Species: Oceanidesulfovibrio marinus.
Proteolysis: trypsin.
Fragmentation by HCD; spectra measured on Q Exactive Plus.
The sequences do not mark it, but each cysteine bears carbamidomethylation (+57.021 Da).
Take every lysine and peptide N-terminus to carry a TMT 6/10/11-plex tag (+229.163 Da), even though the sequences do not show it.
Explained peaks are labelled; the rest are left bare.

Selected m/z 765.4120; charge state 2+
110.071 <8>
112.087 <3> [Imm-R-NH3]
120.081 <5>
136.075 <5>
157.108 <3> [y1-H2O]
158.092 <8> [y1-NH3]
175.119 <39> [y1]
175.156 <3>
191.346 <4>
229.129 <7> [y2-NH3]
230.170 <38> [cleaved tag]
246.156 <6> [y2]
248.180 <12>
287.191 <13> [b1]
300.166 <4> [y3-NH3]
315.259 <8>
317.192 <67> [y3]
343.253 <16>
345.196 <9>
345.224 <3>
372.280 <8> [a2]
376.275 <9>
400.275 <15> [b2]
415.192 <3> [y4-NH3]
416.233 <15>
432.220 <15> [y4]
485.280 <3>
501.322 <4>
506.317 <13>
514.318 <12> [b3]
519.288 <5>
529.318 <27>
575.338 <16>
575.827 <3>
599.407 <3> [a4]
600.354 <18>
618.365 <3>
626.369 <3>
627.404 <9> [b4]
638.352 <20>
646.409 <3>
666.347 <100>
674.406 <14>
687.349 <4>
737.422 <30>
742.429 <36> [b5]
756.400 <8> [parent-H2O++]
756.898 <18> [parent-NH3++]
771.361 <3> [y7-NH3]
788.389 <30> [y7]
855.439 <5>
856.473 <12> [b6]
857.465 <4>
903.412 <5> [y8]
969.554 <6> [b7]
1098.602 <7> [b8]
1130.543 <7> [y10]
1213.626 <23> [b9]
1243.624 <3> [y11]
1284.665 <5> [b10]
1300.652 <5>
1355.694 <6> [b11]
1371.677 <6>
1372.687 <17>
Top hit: GINLDNLEDAAR
Conf.: 99%
Alternatives: nothing close
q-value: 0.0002; Protein: Bacteriocin (DQK91_03030, A0A6P1ZMJ8); Position in protein: 99-110; Measured neutral mass: 1528.809 Da